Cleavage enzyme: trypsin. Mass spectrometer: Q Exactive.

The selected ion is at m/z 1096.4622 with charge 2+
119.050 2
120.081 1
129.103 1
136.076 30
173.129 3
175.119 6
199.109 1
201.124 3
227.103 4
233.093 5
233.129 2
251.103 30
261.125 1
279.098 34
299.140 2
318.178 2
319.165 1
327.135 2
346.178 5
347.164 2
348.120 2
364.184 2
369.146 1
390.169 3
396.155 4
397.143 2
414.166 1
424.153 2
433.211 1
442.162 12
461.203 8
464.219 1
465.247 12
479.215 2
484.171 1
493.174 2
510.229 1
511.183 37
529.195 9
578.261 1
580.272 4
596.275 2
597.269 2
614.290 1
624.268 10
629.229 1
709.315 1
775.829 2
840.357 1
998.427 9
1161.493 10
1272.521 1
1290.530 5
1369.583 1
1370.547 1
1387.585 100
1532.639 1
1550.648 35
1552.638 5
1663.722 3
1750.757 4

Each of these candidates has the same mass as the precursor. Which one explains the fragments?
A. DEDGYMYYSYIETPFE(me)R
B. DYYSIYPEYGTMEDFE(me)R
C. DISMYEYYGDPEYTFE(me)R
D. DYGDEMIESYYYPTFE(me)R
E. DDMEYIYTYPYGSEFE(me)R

Choose B, DYYSIYPEYGTMEDFE(me)R. Matched ions (b and y): 3 for A, 17 for B, 3 for C, 4 for D and 3 for E.

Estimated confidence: 90%
What each peak is:
- y11, 1387.585
- b4-H2O, 511.183
- y12, 1550.648
- b2, 279.098
- imm. Y, 136.076
- a2, 251.103
- b3, 442.162
- y3, 465.247
- y9, 1161.493
- b5-H2O, 624.268
- y8, 998.427
- b4, 529.195
- y1, 175.119
- int(YSI-H2O), 346.178
- y10, 1290.530
- y14, 1750.757
- int(PE), 227.103
- y4, 580.272
- y13, 1663.722
- int(SI-CO), 173.129
- int(SI), 201.124
- int(YPE), 390.169
- int(YY-CO), 299.140
- int(YP-CO), 233.129
- int(YY), 327.135
- b3-H2O, 424.153
- y2, 318.178
- y12 2+, 775.829
- int(YSI), 364.184
- int(PE-CO), 199.109
- y11-NH3, 1370.547
- imm. F, 120.081
- int(YP), 261.125
- y11-H2O, 1369.583
- y6, 840.357
- y12-H2O, 1532.639
- a3, 414.166
- y5, 709.315
- y10-H2O, 1272.521